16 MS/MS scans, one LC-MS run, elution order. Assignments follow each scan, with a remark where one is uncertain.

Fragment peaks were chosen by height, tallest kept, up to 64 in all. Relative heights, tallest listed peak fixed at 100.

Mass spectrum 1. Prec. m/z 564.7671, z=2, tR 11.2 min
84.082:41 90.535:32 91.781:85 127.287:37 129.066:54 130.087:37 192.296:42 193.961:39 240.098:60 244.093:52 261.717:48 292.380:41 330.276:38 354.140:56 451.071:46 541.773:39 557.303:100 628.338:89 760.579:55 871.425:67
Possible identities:
#1 QQLMMYSAR selected as M+1 | long shot
#2 QQ(+0.98)LMMYSAR | long shot
Either deamidation, or the instrument picked a heavier isotope.
Assignments (first sequence): b2-NH3 240.098, y7 871.425

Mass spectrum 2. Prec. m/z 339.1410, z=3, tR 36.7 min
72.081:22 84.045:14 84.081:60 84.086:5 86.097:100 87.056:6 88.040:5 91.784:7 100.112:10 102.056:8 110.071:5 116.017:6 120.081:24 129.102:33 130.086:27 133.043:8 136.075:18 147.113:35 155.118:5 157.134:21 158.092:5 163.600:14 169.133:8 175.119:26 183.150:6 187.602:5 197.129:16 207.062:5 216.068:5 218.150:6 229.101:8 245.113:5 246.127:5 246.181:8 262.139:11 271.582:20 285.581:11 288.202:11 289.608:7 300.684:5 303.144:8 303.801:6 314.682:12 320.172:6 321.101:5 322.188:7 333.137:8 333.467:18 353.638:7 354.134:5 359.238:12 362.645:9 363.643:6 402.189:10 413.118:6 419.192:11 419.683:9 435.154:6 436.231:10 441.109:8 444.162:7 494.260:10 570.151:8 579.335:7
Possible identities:
#1 C(+57.02)IEEAIDK plus a calcium ion in place of two protons (+37.947 Da), site not determined | very likely
Assignments: imm. E-H2O 84.045, imm. K-NH3 84.081, imm. L/I 86.097, imm. D 88.040, imm. E 102.056, y1-H2O 129.102, y1-NH3 130.086, a1 133.043, y1 147.113, y2-NH3 245.113, a2 246.127, y2 262.139, precursor-H2O^3 333.137, precursor-NH3^3 333.467, y6-H2O^2 362.645, a3 413.118, y7-H2O^2 419.192, y7-NH3^2 419.683, b3 441.109, b4 570.151

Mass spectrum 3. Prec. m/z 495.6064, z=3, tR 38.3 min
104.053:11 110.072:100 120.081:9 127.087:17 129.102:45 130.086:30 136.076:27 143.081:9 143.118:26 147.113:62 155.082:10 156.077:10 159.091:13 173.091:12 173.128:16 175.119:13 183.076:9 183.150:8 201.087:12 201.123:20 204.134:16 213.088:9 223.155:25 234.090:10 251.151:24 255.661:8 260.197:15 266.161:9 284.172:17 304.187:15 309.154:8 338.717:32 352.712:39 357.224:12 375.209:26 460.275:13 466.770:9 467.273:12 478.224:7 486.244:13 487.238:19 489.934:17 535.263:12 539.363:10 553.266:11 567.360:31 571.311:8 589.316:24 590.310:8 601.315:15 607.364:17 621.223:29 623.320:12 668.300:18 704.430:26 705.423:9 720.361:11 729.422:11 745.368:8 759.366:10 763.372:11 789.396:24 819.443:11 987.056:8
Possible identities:
#1 SLRPLHIDGPDHK | very likely
Assignments: imm. H 110.072, y1-H2O 129.102, y1-NH3 130.086, y1 147.113, a2 173.128, b2 201.123, y2-H2O 266.161, y2 284.172, b6^2 352.712, b3 357.224, b8^2 466.770, precursor-NH3^3 489.934, y5-H2O 535.263, a5 539.363, y5 553.266, b5 567.360, b11^2 601.315, y6 668.300, b6 704.430, y7-H2O 763.372

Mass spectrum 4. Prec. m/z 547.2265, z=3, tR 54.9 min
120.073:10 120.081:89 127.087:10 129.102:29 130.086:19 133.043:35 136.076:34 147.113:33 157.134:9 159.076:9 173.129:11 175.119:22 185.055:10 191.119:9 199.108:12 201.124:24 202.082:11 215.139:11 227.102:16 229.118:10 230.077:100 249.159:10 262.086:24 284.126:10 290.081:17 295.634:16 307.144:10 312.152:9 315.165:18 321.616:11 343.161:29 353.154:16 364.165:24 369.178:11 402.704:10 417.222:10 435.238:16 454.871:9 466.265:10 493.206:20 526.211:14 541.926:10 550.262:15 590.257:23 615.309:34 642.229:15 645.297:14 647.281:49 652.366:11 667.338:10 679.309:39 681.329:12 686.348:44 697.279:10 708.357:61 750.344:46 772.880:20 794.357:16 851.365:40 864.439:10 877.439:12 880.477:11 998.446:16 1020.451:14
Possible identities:
#1 C(+57.02)ETNHFGFGPEGC(+57.02)K | near certain
Assignments: imm. F 120.081, y1-H2O 129.102, y1-NH3 130.086, a1 133.043, y1 147.113, a2 262.086, int(GPE) 284.126, b2 290.081, y5^2 295.634, y2 307.144, b5^2 321.616, int(TNH) 353.154, y3 364.165, y4 493.206, y5 590.257, b5 642.229, y6 647.281, y7 794.357, y8 851.365, y9 998.446

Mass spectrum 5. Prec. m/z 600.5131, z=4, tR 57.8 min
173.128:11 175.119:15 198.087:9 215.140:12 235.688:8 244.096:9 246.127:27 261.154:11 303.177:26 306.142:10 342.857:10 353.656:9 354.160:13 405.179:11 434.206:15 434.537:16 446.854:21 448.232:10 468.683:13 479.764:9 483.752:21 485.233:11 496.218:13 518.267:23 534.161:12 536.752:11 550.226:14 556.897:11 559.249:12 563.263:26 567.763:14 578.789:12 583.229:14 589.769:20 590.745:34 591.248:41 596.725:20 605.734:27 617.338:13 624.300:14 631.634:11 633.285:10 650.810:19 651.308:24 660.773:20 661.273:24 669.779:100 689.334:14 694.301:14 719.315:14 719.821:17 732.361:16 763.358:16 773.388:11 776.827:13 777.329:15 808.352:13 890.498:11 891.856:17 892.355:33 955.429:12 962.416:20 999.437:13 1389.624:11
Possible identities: unknown

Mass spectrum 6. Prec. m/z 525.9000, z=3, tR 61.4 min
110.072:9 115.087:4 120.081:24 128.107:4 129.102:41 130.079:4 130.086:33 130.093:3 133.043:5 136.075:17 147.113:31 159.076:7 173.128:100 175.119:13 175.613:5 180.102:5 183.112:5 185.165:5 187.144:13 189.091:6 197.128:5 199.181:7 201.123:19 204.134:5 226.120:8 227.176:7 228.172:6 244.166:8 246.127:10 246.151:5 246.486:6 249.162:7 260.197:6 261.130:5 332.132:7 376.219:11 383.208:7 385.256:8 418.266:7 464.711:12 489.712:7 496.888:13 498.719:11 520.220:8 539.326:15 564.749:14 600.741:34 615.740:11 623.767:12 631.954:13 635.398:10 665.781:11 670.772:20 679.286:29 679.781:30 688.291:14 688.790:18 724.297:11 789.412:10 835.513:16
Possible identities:
#1 SIEYSPQLEDASAK and a calcium ion in place of two protons (+37.947 Da), position not fixed by the fragments | toss-up
Assignments: y1-H2O 129.102, y1-NH3 130.086, imm. Y 136.075, y1 147.113, int(AS) 159.076, a2 173.128, y4-NH3^2 180.102, b2-H2O 183.112, b2 201.123, int(PQ) 226.120, y5^2 246.127, y4 376.219, y9-H2O^2 489.712, y13^3 496.888, y9^2 498.719, precursor-NH3^3 520.220, y11^2 623.767, y12-H2O^2 679.286, y12-NH3^2 679.781, y12^2 688.291, y12^2 isotope 688.790

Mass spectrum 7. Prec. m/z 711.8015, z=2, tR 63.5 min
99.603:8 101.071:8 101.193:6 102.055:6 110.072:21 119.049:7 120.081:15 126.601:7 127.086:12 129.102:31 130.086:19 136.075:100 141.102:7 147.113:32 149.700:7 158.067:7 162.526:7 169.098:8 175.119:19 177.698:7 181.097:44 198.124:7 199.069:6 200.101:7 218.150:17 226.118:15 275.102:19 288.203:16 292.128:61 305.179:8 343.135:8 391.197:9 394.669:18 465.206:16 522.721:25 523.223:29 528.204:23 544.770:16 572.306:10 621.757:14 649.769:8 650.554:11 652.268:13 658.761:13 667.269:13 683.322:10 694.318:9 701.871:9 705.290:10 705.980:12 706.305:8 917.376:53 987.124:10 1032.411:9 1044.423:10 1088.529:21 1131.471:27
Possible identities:
#1 YQVDPDAC(+57.02)FSAK and a sodium ion in place of a proton (+21.982 Da), position not fixed by the fragments | very likely
Assignments: imm. Q 101.071, imm. F 120.081, y1-H2O 129.102, y1-NH3 130.086, imm. Y 136.075, y1 147.113, y2 218.150, b2-NH3 275.102, b2 292.128, y3 305.179, b3 391.197, y11-NH3^2 621.757, y6 683.322, y8 917.376, y9 1032.411, y10 1131.471

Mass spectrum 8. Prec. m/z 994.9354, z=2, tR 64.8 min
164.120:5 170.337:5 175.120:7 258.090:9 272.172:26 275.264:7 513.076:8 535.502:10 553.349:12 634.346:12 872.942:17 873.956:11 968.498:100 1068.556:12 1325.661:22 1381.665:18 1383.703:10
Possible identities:
#1 SSSDAC(+57.02)GPC(+57.02)VPASC(+57.02)PALPR | very likely
Assignments: y1 175.120, int(PC(+57.02)) 258.090, y2 272.172, y5 553.349, y9 968.498, y13 1381.665

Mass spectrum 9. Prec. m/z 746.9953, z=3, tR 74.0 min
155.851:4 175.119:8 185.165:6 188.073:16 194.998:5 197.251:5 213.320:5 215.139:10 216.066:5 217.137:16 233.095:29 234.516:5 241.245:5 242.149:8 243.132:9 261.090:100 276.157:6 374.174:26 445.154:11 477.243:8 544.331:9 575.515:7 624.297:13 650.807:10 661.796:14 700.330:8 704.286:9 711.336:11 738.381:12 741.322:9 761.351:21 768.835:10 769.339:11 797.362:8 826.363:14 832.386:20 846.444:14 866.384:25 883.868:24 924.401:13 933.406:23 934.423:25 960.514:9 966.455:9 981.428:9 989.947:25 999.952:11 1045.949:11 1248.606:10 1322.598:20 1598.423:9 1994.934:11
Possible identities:
#1 MEIVDDDVPSFHAHGYQEK and a sodium ion in place of a proton (+21.982 Da), position not fixed by the fragments | very likely
Assignments: int(EI-CO) 215.139, a2 233.095, int(EI) 243.132, b2 261.090, y2 276.157, b3 374.174, y5 624.297, y11^2 650.807, y12^2 700.330, b12^2 704.286, precursor-NH3^3 741.322, y6 761.351, y13^2 768.835, y13^2 isotope 769.339, y14^2 826.363, y7 832.386, y15^2 883.868, y16-H2O^2 924.401, y16^2 933.406, y17-NH3^2 981.428, y17^2 989.947, y18-NH3^2 1045.949

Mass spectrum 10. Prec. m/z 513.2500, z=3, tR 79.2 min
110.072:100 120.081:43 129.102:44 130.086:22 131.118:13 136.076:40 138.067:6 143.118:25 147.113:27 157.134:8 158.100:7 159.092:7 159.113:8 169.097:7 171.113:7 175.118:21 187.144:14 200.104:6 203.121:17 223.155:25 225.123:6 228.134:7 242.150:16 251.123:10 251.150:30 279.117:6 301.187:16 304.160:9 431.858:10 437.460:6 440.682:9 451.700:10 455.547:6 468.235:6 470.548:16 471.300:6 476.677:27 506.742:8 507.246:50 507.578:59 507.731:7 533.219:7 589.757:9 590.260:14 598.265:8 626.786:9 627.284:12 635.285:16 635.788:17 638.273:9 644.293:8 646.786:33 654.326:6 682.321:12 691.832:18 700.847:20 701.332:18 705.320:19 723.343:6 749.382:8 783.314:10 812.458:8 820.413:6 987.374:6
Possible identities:
#1 HLQEYQDLLNVK and a calcium ion in place of two protons (+37.947 Da), position not fixed by the fragments | very likely
Assignments: imm. H 110.072, y1-H2O 129.102, y1-NH3 130.086, imm. Y 136.076, y1 147.113, a2 223.155, int(LN) 228.134, int(LQ) 242.150, b2 251.150, b7^2 476.677, precursor-H2O^3 507.246, precursor-NH3^3 507.578, b8^2 533.219, b9^2 589.757, y10-H2O^2 635.285, y10-NH3^2 635.788, b10-NH3^2 638.273, y10^2 644.293, b10^2 646.786, y11-H2O^2 691.832, y11^2 700.847, y7-NH3 812.458

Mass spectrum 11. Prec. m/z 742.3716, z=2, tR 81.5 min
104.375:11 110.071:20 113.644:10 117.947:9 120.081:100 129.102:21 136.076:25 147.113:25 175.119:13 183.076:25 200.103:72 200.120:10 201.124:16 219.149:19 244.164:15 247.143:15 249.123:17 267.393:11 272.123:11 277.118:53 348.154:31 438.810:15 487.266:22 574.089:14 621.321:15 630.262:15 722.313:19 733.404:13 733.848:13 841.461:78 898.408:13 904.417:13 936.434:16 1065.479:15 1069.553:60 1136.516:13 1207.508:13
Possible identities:
#1 AQTNPMPGSLGPWK | very likely
Assignments: y1-H2O 129.102, y1 147.113, b2-NH3 183.076, b2 200.103, y4 487.266, y8 841.461, y10 1069.553

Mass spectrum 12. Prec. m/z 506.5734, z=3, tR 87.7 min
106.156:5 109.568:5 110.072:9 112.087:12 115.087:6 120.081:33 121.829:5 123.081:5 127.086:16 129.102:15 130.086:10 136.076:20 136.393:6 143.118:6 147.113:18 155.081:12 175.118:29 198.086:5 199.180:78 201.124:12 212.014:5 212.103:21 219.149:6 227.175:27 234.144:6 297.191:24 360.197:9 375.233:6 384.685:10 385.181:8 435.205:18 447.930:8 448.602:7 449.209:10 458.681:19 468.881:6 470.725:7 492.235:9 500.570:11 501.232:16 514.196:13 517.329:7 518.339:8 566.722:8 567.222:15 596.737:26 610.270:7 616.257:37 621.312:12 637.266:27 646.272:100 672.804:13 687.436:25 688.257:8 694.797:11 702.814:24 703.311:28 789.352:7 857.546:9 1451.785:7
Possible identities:
#1 LIVFEQENFQGR and a calcium ion in place of two protons (+37.947 Da), position not fixed by the fragments | very likely
Assignments: imm. R-NH3 112.087, imm. F 120.081, y1 175.118, a2 199.180, b2 227.175, y3 360.197, y7^2 458.681, y11^3 468.881, precursor-H2O^3 500.570, y8-H2O^2 514.196, y9^2 596.737, y5 621.312, y10-H2O^2 637.266, y10^2 646.272, y11^2 702.814, y11^2 isotope 703.311

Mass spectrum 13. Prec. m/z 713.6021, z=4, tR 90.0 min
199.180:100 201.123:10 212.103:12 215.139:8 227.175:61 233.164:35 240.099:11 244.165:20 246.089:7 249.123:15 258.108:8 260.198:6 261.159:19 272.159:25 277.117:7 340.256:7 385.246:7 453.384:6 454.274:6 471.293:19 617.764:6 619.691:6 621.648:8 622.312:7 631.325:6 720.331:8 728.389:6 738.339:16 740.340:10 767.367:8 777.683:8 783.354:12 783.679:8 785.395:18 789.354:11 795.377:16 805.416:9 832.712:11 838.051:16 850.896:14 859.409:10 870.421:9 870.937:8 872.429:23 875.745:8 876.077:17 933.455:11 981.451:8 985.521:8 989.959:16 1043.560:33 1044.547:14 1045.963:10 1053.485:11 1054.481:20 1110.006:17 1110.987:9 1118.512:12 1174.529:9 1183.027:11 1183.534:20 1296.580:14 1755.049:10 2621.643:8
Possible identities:
#1 IIIFEQENFQGHSH(+57.02)ELSGPC(+57.02)PNLK | long shot
#2 IIIFEQENFQGH(+57.02)SHELSGPC(+57.02)PNLK | long shot
#3 IIIFEQENFQGHSHE(+57.02)LSGPC(+57.02)PNLK | long shot
Too few site-determining ions to place the modification firmly.
Assignments (first sequence): a2 199.180, int(LS) 201.123, int(PN) 212.103, b2 227.175, int(IF-CO) 233.164, int(EQ-H2O) 240.099, int(FE-CO) 249.123, int(EQ) 258.108, y2 260.198, int(IF) 261.159, int(FE) 277.117, b3 340.256, y4-NH3 454.274, y4 471.293, y5 631.325, y6 728.389, y7 785.395, y14^2 795.377, y21^3 838.051, y15-NH3^2 850.896, y15^2 859.409, y8 872.429, y22^3 875.745, y22^3 isotope 876.077, y17-NH3^2 981.451, y9 985.521, y17^2 989.959, y18-NH3^2 1045.963, b18-H2O^2 1053.485, y18^2 1054.481, y19-NH3^2 1110.006, y19^2 1118.512, y20-NH3^2 1174.529, y20^2 1183.027, y20^2 isotope 1183.534, b22^2 1296.580

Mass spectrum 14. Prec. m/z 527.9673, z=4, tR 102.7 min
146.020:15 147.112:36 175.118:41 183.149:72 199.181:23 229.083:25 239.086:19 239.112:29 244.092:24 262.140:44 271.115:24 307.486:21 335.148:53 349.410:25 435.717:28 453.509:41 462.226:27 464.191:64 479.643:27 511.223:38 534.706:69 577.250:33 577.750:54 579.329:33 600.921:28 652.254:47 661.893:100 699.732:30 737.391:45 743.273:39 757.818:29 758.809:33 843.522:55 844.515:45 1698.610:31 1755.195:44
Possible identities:
#1 THNSALEYNIFEGMEC(+57.02)R with a calcium ion in place of two protons (+37.947 Da); the site is not settled | very likely
Assignments: y1 175.118, b2 239.112, y2 335.148, y3 464.191, b5 511.223, b9^2 534.706, y5 652.254, y11^2 743.273, b13^2 757.818

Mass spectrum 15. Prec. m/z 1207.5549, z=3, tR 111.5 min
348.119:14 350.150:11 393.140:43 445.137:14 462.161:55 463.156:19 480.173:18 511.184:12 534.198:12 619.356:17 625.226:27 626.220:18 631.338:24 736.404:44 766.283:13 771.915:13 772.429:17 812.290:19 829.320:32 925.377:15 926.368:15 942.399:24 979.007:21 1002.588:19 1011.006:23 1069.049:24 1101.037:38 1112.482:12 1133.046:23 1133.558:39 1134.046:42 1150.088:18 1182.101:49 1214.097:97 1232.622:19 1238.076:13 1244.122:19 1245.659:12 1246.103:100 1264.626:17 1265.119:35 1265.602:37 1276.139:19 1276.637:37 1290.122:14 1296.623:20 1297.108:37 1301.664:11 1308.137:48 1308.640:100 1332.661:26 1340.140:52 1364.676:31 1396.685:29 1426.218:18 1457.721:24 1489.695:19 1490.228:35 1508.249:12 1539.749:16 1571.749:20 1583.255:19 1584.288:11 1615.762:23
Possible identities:
#1 NDYSYWLSTPEPM(+15.99)PM(+15.99)SM(+15.99)APISGDNIRPFISR | long shot
#2 NDYSYWLSTPEPM(+15.99)P(+15.99)M(+15.99)SMAPISGDNIRPFISR | long shot
#3 NDYSYWLSTPEP(+15.99)MPM(+15.99)SM(+15.99)APISGDNIRPFISR | long shot
#4 NDYSYWLSTPEPM(+15.99)P(+15.99)MSM(+15.99)APISGDNIRPFISR | long shot
Too few site-determining ions to place the modification firmly.
Assignments (first sequence): b3 393.140, b4-H2O 462.161, b4 480.173, y5 619.356, b5-H2O 625.226, b5-NH3 626.220, y11^2 631.338, y13^2 736.404, y14^2 771.915, b6-NH3 812.290, b6 829.320, b7-NH3 925.377, b7 942.399, y18-CH4SO^2 979.007, y8 1002.588, y18^2 1011.006, b9-H2O 1112.482, y20^2 1133.046, y22-CH4SO^2 1214.097, y22^2 1246.103, y23-CH4SO^2 1264.626, y23-CH4SO^2 isotope 1265.119, y23^2 1296.623, y24-CH4SO^2 1308.137, y24-CH4SO^2 isotope 1308.640, y24^2 1340.140, y25-CH4SO^2 1364.676, y25^2 1396.685, y26-CH4SO^2 1457.721, y26^2 1489.695

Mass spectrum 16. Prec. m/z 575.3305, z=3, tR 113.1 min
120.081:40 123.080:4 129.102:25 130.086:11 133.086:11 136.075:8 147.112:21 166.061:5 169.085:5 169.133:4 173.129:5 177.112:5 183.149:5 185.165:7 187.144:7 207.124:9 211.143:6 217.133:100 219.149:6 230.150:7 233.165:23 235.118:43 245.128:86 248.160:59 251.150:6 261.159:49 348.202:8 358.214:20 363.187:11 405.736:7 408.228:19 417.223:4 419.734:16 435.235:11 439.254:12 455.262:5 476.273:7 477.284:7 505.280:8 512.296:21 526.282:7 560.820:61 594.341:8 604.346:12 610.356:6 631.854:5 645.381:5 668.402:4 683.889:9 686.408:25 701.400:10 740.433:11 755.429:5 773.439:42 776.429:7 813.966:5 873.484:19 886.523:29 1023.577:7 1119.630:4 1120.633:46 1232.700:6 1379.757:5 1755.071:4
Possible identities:
#1 PFIFVPHISPLLDTK | near certain
Assignments: imm. F 120.081, y1-H2O 129.102, y1-NH3 130.086, y1 147.112, int(PL-CO) 183.149, int(PH-CO) 207.124, int(PL) 211.143, a2 217.133, y2-H2O 230.150, int(FI-CO) 233.165, int(PH) 235.118, b2 245.128, y2 248.160, int(HI) 251.150, int(FI) 261.159, int(PHI) 348.202, b3 358.214, y3 363.187, int(FIF) 408.228, b7^2 419.734, int(PHIS) 435.235, int(PLLD) 439.254, y4 476.273, a4 477.284, b4 505.280, y9^2 512.296, y10^2 560.820, b5 604.346, y11^2 610.356, y6-H2O 668.402, y12^2 683.889, y6 686.408, b6 701.400, y13^2 740.433, y7-H2O 755.429, y7 773.439, y14^2 813.966, y8 886.523, y9 1023.577, y10 1120.633

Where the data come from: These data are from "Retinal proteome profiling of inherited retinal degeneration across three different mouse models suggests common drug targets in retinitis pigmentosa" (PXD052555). The sample was obtained from Mus musculus. Frozen retinas ground in liquid nitrogen, lysed in SDC buffer, reduced with TCEP, alkylated with chloroacetamide, digested with Lys-C and trypsin, desalted on C18; label-free DDA LC-MS/MS on Q Exactive, MaxQuant/MaxLFQ quantification. Sample details: material: retina; genotype: Pde6b rd10 homozygous; health: retinitis pigmentosa model; time: postnatal day 38; setting: dark rearing to postnatal day 28, then cyclic light rearing for 9 days; sex: female. Protease used: trypsin. Fragmentation was carried out by HCD, with Q Exactive as the instrument.